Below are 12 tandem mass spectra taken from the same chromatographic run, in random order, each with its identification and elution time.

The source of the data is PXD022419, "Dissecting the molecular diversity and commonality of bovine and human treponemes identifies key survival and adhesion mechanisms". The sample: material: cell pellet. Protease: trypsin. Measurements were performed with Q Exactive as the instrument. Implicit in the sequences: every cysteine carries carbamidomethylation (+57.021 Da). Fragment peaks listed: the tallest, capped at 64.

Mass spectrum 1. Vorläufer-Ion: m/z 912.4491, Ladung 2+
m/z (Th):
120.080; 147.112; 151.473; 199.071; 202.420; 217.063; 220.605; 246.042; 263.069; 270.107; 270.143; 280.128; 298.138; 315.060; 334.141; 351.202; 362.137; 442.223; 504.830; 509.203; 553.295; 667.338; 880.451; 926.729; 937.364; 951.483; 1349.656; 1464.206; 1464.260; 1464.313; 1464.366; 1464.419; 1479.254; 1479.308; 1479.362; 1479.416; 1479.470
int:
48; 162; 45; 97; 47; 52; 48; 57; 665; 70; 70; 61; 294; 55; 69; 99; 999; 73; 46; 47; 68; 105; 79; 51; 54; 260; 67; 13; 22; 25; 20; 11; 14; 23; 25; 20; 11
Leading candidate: M(ox)DVIGNNIANVNTTGFK
How sure: 99%
Peak assignments: [(120.08, "immonium F"), (147.11, "y1"), (199.07, "b2-CH4SO"), (263.07, "b2"), (298.14, "b3-CH4SO"), (334.14, "a3"), (351.20, "y3"), (362.14, "b3"), (553.30, "y5"), (667.34, "y6"), (880.45, "y8"), (951.48, "y9")]
Retention time: 53.5 min

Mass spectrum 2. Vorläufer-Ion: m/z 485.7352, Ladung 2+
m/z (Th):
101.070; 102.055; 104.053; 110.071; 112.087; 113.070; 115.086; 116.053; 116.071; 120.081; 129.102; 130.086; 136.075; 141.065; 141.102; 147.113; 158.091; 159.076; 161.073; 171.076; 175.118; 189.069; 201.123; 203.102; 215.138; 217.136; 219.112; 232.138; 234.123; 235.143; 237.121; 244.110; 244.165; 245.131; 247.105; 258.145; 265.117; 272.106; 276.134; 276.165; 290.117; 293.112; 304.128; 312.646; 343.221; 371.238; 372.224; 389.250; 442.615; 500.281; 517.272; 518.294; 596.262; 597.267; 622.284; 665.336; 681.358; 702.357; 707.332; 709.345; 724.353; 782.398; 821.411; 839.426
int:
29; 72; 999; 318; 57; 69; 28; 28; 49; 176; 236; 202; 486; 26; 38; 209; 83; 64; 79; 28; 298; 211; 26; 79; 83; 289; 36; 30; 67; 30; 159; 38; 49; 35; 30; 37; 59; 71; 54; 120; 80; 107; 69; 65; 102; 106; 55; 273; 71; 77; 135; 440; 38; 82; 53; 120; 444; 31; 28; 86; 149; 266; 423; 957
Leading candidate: MGTYELTR
How sure: 99%
Peak assignments: [(102.06, "immonium E"), (104.05, "immonium M"), (112.09, "immonium R-NH3"), (136.08, "immonium Y"), (141.07, "int GT-H2O"), (158.09, "y1-NH3"), (159.08, "int GT"), (161.07, "a2"), (175.12, "y1"), (189.07, "b2"), (215.14, "int LT"), (237.12, "int TY-CO"), (247.11, "int TY-H2O"), (265.12, "int TY"), (272.11, "b3-H2O"), (276.17, "y2"), (290.12, "b3"), (293.11, "int YE"), (371.24, "y3-H2O"), (372.22, "y3-NH3"), (389.25, "y3"), (500.28, "y4-H2O"), (518.29, "y4"), (681.36, "y5"), (782.40, "y6"), (821.41, "y7-H2O"), (839.43, "y7")]
Retention time: 37.4 min

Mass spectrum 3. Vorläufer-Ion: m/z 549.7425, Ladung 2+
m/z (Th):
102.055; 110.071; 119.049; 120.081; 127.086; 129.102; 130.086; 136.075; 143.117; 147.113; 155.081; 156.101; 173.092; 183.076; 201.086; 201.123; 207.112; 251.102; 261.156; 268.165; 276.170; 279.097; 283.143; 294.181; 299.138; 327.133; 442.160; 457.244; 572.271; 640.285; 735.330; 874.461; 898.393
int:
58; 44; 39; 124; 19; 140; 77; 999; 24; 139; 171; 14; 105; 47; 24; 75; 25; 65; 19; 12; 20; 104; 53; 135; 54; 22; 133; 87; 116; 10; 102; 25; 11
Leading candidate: EAYYDYFK
How sure: 99%
Peak assignments: [(102.06, "a1"), (120.08, "immonium F"), (129.10, "y1-H2O"), (130.09, "y1-NH3"), (136.08, "immonium Y"), (147.11, "y1"), (173.09, "a2"), (183.08, "b2-H2O"), (201.09, "b2"), (251.10, "int YD-CO"), (276.17, "y2-H2O"), (279.10, "int YD"), (294.18, "y2"), (299.14, "int YY-CO"), (327.13, "int YY"), (442.16, "int YYD"), (457.24, "y3"), (572.27, "y4"), (735.33, "y5"), (898.39, "y6")]
Retention time: 53.3 min

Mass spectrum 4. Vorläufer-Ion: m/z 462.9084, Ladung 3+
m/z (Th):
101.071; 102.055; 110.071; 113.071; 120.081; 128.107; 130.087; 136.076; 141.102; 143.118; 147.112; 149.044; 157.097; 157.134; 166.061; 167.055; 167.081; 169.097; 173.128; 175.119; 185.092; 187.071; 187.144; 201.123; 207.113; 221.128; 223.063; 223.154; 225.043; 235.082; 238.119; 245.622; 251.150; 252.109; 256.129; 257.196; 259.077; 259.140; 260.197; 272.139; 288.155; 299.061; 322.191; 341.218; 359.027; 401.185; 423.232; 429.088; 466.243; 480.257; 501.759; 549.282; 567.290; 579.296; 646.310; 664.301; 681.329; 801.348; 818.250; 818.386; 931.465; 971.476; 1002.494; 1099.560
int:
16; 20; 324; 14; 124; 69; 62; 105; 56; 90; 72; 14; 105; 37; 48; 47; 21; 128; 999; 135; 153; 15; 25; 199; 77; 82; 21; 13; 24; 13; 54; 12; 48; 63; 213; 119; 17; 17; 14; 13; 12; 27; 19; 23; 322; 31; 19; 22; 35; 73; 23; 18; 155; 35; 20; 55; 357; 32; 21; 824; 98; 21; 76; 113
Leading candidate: SLSPAIHNSGFTR
How sure: 99%
Peak assignments: [(110.07, "immonium H"), (120.08, "immonium F"), (141.10, "int PA-CO"), (157.10, "int SP-CO"), (167.08, "int SP-H2O"), (169.10, "int PA"), (173.13, "a2"), (175.12, "y1"), (185.09, "int SP"), (201.12, "b2"), (223.15, "int IH-CO"), (238.12, "int SPA-H2O"), (251.15, "int IH"), (252.11, "int HN"), (256.13, "int SPA"), (259.14, "y2-NH3"), (288.16, "b3"), (401.19, "y7-NH3 2+"), (423.23, "y3"), (466.24, "y8 2+"), (480.26, "y4"), (501.76, "y9 2+"), (549.28, "y5-H2O"), (567.29, "y5"), (664.30, "y6-NH3"), (681.33, "y6"), (801.35, "y7-NH3"), (818.39, "y7"), (931.47, "y8"), (1002.49, "y9"), (1099.56, "y10")]
Retention time: 35.5 min

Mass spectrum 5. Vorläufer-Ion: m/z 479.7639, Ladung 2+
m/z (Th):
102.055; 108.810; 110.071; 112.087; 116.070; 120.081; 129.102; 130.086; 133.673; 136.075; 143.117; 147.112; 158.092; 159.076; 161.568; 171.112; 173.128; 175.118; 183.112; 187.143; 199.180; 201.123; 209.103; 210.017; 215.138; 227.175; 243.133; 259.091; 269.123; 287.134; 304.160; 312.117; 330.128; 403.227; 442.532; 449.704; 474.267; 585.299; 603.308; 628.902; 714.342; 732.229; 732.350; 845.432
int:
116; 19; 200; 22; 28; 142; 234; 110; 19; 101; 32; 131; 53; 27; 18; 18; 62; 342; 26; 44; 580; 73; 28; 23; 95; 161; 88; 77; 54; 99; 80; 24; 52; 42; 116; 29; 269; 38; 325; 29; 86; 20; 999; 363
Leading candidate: LLEEAVER
How sure: 98%
Peak assignments: [(102.06, "immonium E"), (112.09, "immonium R-NH3"), (143.12, "int AV-CO"), (158.09, "y1-NH3"), (171.11, "int AV"), (175.12, "y1"), (199.18, "a2"), (215.14, "int LE-CO"), (227.18, "b2"), (243.13, "int LE"), (259.09, "int EE"), (287.13, "y2-NH3"), (304.16, "y2"), (312.12, "int EEA-H2O"), (330.13, "int EEA"), (403.23, "y3"), (474.27, "y4"), (585.30, "y5-H2O"), (603.31, "y5"), (714.34, "y6-H2O"), (732.35, "y6"), (845.43, "y7")]
Retention time: 36.8 min

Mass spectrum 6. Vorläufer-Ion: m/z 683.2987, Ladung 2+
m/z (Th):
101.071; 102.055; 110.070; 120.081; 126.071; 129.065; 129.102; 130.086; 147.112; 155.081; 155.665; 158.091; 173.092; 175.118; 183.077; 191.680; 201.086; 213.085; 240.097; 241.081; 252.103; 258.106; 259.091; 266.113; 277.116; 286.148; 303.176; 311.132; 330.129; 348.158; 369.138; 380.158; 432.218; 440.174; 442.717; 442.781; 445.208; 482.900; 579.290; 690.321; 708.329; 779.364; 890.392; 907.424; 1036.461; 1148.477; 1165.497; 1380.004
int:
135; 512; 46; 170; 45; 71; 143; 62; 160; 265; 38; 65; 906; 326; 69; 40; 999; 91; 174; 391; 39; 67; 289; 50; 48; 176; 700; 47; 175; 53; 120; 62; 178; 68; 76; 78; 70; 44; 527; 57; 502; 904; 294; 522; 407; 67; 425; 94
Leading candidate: AEEEQAEFEQR
How sure: 99%
Peak assignments: [(101.07, "immonium Q"), (102.06, "immonium E"), (120.08, "immonium F"), (158.09, "y1-NH3"), (173.09, "a2"), (175.12, "y1"), (183.08, "b2-H2O"), (201.09, "b2"), (240.10, "int EQ-H2O"), (241.08, "int EE-H2O"), (258.11, "int EQ"), (259.09, "int EE"), (277.12, "int EF"), (286.15, "y2-NH3"), (303.18, "y2"), (330.13, "b3"), (432.22, "y3"), (445.21, "y7-H2O 2+"), (579.29, "y4"), (690.32, "y5-H2O"), (708.33, "y5"), (779.36, "y6"), (890.39, "y7-NH3"), (907.42, "y7"), (1036.46, "y8"), (1148.48, "y9-NH3")]
Retention time: 31.4 min

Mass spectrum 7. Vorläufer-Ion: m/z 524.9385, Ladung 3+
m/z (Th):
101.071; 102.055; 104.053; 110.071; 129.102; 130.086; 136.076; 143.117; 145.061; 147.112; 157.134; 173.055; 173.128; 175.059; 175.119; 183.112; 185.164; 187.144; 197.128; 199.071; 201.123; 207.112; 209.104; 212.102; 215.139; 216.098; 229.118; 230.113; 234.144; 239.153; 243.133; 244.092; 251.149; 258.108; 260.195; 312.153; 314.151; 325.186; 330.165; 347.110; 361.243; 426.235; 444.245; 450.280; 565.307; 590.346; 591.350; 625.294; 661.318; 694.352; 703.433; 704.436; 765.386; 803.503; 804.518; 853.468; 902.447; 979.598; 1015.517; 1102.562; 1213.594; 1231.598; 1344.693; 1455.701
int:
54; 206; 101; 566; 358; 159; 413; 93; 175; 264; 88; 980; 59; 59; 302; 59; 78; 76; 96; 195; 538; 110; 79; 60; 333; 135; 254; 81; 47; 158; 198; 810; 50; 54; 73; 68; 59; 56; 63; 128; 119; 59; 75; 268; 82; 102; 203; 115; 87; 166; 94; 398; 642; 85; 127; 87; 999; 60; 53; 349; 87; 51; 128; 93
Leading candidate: VELESLHAEDFKR
How sure: 99%
Peak assignments: [(102.06, "immonium E"), (110.07, "immonium H"), (175.12, "y1"), (201.12, "a2"), (229.12, "b2"), (312.15, "int LES-H2O"), (330.17, "int LES"), (450.28, "y3"), (565.31, "y4"), (694.35, "y5"), (765.39, "y6"), (902.45, "y7"), (1102.56, "y9"), (1213.59, "y10-H2O"), (1231.60, "y10"), (1344.69, "y11")]
Retention time: 40.7 min

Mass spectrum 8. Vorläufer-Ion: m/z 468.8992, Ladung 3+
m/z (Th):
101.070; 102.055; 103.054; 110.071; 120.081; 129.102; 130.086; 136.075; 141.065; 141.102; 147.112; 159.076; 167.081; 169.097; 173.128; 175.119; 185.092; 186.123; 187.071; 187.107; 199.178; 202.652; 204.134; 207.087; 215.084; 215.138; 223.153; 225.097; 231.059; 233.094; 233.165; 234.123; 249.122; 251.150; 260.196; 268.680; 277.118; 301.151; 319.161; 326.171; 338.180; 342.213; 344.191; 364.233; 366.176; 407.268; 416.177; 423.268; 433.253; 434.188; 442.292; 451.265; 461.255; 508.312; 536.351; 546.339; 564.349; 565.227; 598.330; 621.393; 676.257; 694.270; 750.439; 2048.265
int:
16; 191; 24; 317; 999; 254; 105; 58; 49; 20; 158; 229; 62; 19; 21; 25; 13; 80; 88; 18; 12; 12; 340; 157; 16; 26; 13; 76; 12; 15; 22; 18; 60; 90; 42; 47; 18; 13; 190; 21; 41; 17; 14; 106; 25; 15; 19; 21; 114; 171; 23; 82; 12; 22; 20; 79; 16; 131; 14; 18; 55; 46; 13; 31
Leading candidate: ILHSLFEMDDGK
How sure: 90%
Alternatives: IHLSLFEMDDGK 5%
Two adjacent residues could be the other way round.
Peak assignments for the leading candidate: [(102.06, "immonium E"), (110.07, "immonium H"), (120.08, "immonium F"), (129.10, "y1-H2O"), (130.09, "y1-NH3"), (147.11, "y1"), (186.12, "y2-H2O"), (187.11, "y2-NH3"), (199.18, "a2"), (204.13, "y2"), (207.09, "int HS-H2O"), (223.15, "int LH-CO"), (225.10, "int HS"), (231.06, "int DD"), (249.12, "int FE-CO"), (251.15, "int LH"), (277.12, "int FE"), (301.15, "y3-H2O"), (319.16, "y3"), (338.18, "int LHS"), (364.23, "b3"), (416.18, "y4-H2O"), (423.27, "a4"), (433.25, "b4-H2O"), (434.19, "y4"), (451.27, "b4"), (536.35, "a5"), (546.34, "b5-H2O"), (564.35, "b5"), (565.23, "y5"), (676.26, "y6-H2O"), (694.27, "y6")]
Retention time: 52.4 min

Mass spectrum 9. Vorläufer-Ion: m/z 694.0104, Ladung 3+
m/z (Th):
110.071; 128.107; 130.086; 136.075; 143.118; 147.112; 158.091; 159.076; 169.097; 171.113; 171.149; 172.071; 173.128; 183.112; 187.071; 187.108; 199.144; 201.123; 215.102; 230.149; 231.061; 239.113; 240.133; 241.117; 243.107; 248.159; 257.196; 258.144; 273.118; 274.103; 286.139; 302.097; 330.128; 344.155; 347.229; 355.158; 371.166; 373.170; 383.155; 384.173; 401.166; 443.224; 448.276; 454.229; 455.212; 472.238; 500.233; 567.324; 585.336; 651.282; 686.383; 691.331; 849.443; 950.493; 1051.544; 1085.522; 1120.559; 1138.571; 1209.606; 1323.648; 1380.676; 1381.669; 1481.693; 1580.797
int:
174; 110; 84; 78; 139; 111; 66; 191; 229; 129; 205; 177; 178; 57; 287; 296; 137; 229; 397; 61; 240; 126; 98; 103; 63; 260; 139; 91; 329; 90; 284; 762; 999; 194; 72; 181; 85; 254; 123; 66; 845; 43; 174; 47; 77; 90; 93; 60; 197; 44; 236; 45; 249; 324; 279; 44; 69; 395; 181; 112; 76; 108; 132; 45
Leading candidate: VDDAVVTGNASTTYTHTVTK
How sure: 99%
Peak assignments: [(110.07, "immonium H"), (130.09, "y1-NH3"), (136.08, "immonium Y"), (143.12, "int AV-CO"), (147.11, "y1"), (159.08, "int TG"), (171.11, "int AV"), (171.15, "int VV-CO"), (172.07, "int GN"), (173.13, "int VT-CO"), (183.11, "int VT-H2O"), (187.07, "int DA"), (187.11, "a2"), (199.14, "int VV"), (201.12, "int VT"), (215.10, "b2"), (230.15, "y2-H2O"), (231.06, "int DD"), (239.11, "int TH"), (240.13, "int VTG-H2O"), (243.11, "int GNA"), (248.16, "y2"), (258.14, "int VTG"), (273.12, "int TGN"), (286.14, "int DAV"), (302.10, "int DDA"), (330.13, "b3"), (344.16, "int TGNA"), (347.23, "y3"), (373.17, "a4"), (383.16, "b4-H2O"), (401.17, "b4"), (448.28, "y4"), (472.24, "a5"), (500.23, "b5"), (567.32, "y5-H2O"), (585.34, "y5"), (686.38, "y6"), (849.44, "y7"), (950.49, "y8"), (1051.54, "y9"), (1120.56, "y10-H2O"), (1138.57, "y10"), (1209.61, "y11"), (1323.65, "y12"), (1380.68, "y13"), (1381.67, "y13 isotope"), (1580.80, "y15")]
Retention time: 38.1 min

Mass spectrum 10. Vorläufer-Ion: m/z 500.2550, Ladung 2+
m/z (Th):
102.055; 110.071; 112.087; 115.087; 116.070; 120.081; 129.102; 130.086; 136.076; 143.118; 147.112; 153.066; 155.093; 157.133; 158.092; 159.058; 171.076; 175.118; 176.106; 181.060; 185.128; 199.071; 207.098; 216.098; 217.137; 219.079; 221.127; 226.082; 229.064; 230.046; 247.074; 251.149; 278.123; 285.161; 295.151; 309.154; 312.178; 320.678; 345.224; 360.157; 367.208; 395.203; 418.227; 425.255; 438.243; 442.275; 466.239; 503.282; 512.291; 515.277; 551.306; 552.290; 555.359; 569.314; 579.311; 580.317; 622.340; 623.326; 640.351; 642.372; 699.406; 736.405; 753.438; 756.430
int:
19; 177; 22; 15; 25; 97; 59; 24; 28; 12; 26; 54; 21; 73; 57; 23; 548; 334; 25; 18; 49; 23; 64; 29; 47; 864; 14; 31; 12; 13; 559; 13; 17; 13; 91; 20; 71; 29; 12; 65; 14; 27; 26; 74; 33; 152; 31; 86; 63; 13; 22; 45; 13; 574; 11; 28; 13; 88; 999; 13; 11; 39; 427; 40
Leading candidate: DMLAGSLHR
How sure: 99%
Peak assignments: [(110.07, "immonium H"), (112.09, "immonium R-NH3"), (157.13, "int LA-CO"), (158.09, "y1-NH3"), (175.12, "y1"), (185.13, "int LA"), (216.10, "int AGS"), (219.08, "a2"), (229.06, "b2-H2O"), (247.07, "b2"), (251.15, "int LH"), (285.16, "y5 2+"), (295.15, "y2-NH3"), (312.18, "y2"), (320.68, "y6 2+"), (360.16, "b3"), (395.20, "int GSLH"), (512.29, "y4"), (551.31, "y5-H2O"), (552.29, "y5-NH3"), (569.31, "y5"), (622.34, "y6-H2O"), (623.33, "y6-NH3"), (640.35, "y6"), (736.41, "y7-NH3"), (753.44, "y7")]
Probable second peptide in the scan: ENGGSIPGIR (2+), giving y3 345.22, y4 442.28, y5 555.36, y8 756.43
Retention time: 36.9 min

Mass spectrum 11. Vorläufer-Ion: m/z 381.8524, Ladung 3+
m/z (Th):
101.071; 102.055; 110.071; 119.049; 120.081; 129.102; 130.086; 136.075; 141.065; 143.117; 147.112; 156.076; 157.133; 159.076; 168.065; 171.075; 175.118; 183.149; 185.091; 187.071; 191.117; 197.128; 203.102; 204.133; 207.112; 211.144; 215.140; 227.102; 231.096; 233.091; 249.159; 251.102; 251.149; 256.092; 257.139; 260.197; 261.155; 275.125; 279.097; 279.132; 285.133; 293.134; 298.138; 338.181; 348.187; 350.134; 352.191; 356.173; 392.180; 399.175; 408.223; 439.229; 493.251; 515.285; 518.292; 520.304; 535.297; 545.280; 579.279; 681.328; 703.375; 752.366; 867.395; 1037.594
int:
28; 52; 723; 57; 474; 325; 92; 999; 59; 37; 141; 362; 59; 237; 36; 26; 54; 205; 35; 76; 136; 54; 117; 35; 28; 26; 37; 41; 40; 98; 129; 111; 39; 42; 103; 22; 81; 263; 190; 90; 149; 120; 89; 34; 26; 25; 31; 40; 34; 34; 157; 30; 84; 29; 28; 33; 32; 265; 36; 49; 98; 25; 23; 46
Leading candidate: IYDASTSLHH
How sure: 99%
Peak assignments: [(110.07, "immonium H"), (136.08, "immonium Y"), (156.08, "y1"), (249.16, "a2"), (275.13, "y2-H2O"), (293.13, "y2"), (338.18, "int SLH"), (350.13, "int YDA"), (392.18, "b3"), (439.23, "int TSLH"), (493.25, "y4"), (681.33, "y6"), (752.37, "y7"), (867.40, "y8")]
Retention time: 29.8 min

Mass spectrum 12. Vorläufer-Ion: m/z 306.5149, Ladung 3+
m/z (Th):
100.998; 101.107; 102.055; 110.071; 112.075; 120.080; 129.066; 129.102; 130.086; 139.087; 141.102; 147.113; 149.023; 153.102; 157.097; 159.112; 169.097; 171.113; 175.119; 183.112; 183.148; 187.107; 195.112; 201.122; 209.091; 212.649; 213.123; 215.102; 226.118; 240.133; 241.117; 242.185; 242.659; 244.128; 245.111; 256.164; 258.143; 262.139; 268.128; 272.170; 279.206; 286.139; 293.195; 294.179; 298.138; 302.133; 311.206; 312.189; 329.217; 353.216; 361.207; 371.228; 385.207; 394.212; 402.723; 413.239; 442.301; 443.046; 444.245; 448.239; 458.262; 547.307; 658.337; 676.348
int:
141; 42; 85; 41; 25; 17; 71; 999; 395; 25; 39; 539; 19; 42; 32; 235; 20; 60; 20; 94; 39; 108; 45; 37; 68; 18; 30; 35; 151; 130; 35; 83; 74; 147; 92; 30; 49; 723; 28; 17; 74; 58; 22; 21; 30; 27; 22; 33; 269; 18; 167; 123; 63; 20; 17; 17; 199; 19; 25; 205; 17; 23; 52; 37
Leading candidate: LKEVSVDK
How sure: 99%
Peak assignments: [(101.11, "immonium K"), (102.06, "immonium E"), (129.10, "y1-H2O"), (130.09, "y1-NH3"), (147.11, "y1"), (159.11, "int VS-CO"), (169.10, "int VS-H2O"), (187.11, "int VS"), (215.10, "int VD"), (240.13, "int KE-H2O"), (242.19, "b2"), (244.13, "y2-H2O"), (245.11, "y2-NH3"), (258.14, "int KE"), (262.14, "y2"), (302.13, "int SVD"), (353.22, "b3-H2O"), (361.21, "y3"), (371.23, "b3"), (394.21, "y7-NH3 2+"), (402.72, "y7 2+"), (444.25, "int KEVS"), (448.24, "y4"), (547.31, "y5"), (658.34, "y6-H2O"), (676.35, "y6")]
Retention time: 21.9 min